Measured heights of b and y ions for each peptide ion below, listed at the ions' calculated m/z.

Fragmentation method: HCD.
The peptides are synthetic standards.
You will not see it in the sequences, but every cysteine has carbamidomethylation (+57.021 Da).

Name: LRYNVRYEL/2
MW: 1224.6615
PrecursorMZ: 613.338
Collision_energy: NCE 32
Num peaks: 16
132.102 23 y1
261.145 4 y2
270.192 33 b2
323.687 5 b5++
401.738 85 b6++
424.208 6 y3
433.256 5 b3
483.269 16 b7++
547.299 30 b4
547.791 107 b8++
556.796 999 y8++
580.309 24 y4
646.367 30 b5
679.377 19 y5
793.420 40 y6
956.484 153 y7

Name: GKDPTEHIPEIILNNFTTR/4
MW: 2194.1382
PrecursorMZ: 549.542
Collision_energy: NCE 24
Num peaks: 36
175.119 29 y1
186.124 42 b2
189.111 7 y3++
262.645 43 y4++
276.167 69 y2
301.151 38 b3
319.666 19 y5++
376.688 50 y6++
377.214 551 y3
383.180 37 b7++
406.544 6 b11+++
433.230 35 y7++
439.722 80 b8++
444.238 9 b12+++
481.933 6 b13+++
524.283 286 y4
552.770 282 b10++
557.962 53 b15+++
606.984 9 b16+++
609.312 999 b11++
628.294 7 b6
638.326 225 y5
659.362 50 y11++
665.854 926 b12++
713.380 17 y18+++
722.396 240 b13++
752.369 318 y6
765.353 43 b7
779.417 180 b14++
836.439 199 b15++
865.453 115 y7
878.437 79 b8
978.537 8 y8
1104.532 16 b10
1217.616 48 b11
1330.700 8 b12

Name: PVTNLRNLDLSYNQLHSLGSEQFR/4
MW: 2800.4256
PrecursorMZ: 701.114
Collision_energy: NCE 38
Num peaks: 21
175.119 301 y1
197.128 508 b2
298.176 109 b3
450.246 125 y3
512.283 169 b9++
530.762 217 y9++
579.289 65 y4
587.304 60 y10++
612.341 97 b11++
666.321 92 y5
708.355 86 y12++
723.342 436 y6
750.894 105 b13++
797.412 79 y20+++
833.403 138 y14++
836.426 443 y7
923.458 999 y8
1023.558 160 b9
1060.517 618 y9
1173.601 150 y10
1223.674 74 b11

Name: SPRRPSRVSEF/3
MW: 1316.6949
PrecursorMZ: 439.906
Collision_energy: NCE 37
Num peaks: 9
166.086 999 y1
249.151 250 b4++
341.193 100 b3
419.244 53 b7++
489.262 167 y8++
512.294 99 b9++
681.379 43 b6
724.362 65 y6
821.415 284 y7

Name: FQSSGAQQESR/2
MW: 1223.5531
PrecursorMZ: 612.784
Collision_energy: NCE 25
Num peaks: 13
262.151 49 y2
276.134 584 b2
363.166 107 b3
391.194 44 y3
475.220 38 y9++
519.252 63 y4
539.250 82 y10++
647.311 80 y5
718.348 34 y6
775.369 154 y7
862.401 176 y8
949.433 999 y9
963.417 38 b9

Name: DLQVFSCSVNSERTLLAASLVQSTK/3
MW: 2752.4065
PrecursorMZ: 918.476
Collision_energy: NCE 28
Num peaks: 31
147.113 44 y1
229.118 254 b2
248.160 44 y2
335.193 101 y3
357.177 775 b3
456.245 347 b4
463.251 101 y4
562.320 109 y5
603.314 91 b5
675.404 42 y6
690.346 31 b6
694.417 40 y13++
758.938 17 y14++
762.436 133 y7
833.473 136 y8
859.476 124 y16++
868.917 18 b15++
904.510 212 y9
909.010 59 y17++
925.459 19 b16++
952.526 174 y18++
960.978 15 b17++
1017.594 193 y10
1032.541 225 y19++
1076.057 617 y20++
1096.554 11 b20++
1130.678 13 y11
1149.592 999 y21++
1199.126 466 y22++
1263.155 56 y23++
1319.697 12 y24++

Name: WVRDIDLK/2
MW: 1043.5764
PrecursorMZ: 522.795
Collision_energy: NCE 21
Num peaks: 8
147.113 89 y1
260.197 893 y2
375.224 5 y3
488.308 62 y4
557.283 74 b4
759.436 5 y6
785.394 999 b6
898.478 111 b7

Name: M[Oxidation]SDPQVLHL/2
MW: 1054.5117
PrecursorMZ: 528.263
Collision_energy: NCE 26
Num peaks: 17
132.102 12 y1
235.075 450 b2
269.161 238 y2
350.102 382 b3
353.716 244 y6++
382.245 179 y3
411.229 30 y7++
447.154 10 b4
462.716 91 b8++
481.313 155 y4
575.213 30 b5
609.372 62 y5
674.281 65 b6
706.425 999 y6
787.365 78 b7
821.452 296 y7
908.484 178 y8

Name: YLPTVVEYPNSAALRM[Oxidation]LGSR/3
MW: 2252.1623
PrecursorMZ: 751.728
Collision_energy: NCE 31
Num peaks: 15
175.119 32 y1
277.155 197 b2
319.172 10 y3
374.207 12 b3
432.257 11 y4
475.255 27 b4
574.324 30 b5
596.317 15 y11++
644.843 460 y12++
726.375 559 y13++
790.896 746 y14++
840.430 999 y15++
889.965 612 y16++
940.488 353 y17++
989.015 569 y18++

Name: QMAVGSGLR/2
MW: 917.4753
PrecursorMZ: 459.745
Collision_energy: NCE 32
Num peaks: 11
175.119 140 y1
260.106 79 b2
288.203 9 y2
294.677 16 y6++
331.143 65 b3
345.224 66 y3
432.257 107 y4
489.278 999 y5
588.346 337 y6
659.383 705 y7
790.424 86 y8

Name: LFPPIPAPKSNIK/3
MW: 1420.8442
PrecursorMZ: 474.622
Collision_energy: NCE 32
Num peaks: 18
147.113 159 y1
260.197 48 y2
261.160 178 b2
343.713 145 y6++
374.240 20 y3
379.232 39 y7++
427.758 689 y8++
455.265 7 b4
461.272 114 y4
484.300 97 y9++
532.827 239 y10++
581.353 999 y11++
589.367 53 y5
686.420 322 y6
757.457 51 y7
854.509 862 y8
967.594 50 y9
1064.646 77 y10

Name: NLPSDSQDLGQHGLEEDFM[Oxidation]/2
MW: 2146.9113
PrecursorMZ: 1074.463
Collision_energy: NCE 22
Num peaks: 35
166.053 21 y1
228.134 33 b2
313.122 52 y2
325.187 13 b3
412.219 5 b4
428.149 23 y3
527.246 12 b5
557.191 19 y4
614.278 5 b6
686.234 20 y5
742.337 8 b7
811.344 4 y14++
856.339 12 y7
857.364 14 b8
868.857 3 y15++
918.406 19 b17++
960.899 999 y17++
970.448 18 b9
991.940 57 b18++
993.398 20 y8
1017.441 42 y18++
1155.528 5 b11
1178.478 46 y10
1291.562 20 y11
1292.587 11 b12
1406.589 12 y12
1462.692 10 b14
1534.648 3 y13
1591.735 11 b15
1621.680 14 y14
1720.777 8 b16
1736.707 4 y15
1823.739 4 y16
1835.804 8 b17
1920.792 20 y17

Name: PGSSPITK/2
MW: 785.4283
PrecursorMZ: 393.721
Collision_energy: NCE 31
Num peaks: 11
147.113 267 y1
155.081 184 b2
242.114 68 b3
248.160 431 y2
329.146 218 b4
426.198 157 b5
458.297 289 y4
539.282 58 b6
545.329 80 y5
632.361 209 y6
689.383 999 y7